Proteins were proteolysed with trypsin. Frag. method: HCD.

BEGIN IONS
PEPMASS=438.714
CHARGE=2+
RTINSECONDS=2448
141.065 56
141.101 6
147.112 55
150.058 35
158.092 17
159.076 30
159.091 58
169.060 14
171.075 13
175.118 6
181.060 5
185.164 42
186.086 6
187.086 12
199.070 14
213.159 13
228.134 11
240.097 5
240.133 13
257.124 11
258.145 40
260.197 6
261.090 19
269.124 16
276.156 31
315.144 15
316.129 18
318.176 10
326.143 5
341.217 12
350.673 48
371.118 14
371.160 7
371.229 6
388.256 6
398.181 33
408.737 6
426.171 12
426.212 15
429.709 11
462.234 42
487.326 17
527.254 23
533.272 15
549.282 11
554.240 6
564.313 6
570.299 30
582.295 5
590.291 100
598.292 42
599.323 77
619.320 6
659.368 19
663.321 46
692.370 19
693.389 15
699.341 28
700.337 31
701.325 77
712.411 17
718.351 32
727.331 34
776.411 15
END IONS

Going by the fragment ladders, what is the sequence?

Precursor m/z 438.714 at 2+ works out to 875.413 Da neutral mass.

y-ion ladder, read starting at the C-terminus, from H2O plus a proton (19.018):
y1 147.112: +128.094 = K
y2 276.156: +129.044 = E
y3 462.234: +186.078 = W
y4 533.272: +71.038 = A
y5 590.291: +57.019 = G
y6 718.351: +128.060 = Q
From the final y ion to the whole peptide (MH+): 158.07 = a gap that could be A + S, or G + T

The steps fix (158.07 Da)QGAWEK, where a mass stands for residues that they leave open.

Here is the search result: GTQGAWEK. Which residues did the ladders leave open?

GT accounts for the 158.07 gap (calc. 158.069).
Calculated mass 875.414 Da; observed 875.413 Da.

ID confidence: 99%
Labelled peaks:
| m/z | ion |
|---|---|
| 141.07 | b2-18 |
| 147.11 | y1 |
| 158.09 | int(QG-28) |
| 159.08 | b2 |
| 159.09 | immonium W |
| 186.09 | int(QG) |
| 257.12 | int(QGA) |
| 258.15 | y2-18 |
| 269.12 | b3-18 |
| 276.16 | y2 |
| 315.14 | int(GAW) |
| 316.13 | int(WE) |
| 326.14 | b4-18 |
| 350.67 | y6-18^2+ |
| 429.71 | precursor-18^2+ |
| 462.23 | y3 |
| 533.27 | y4 |
| 590.29 | y5 |
| 700.34 | y6-18 |
| 701.33 | y6-17 |
| 718.35 | y6 |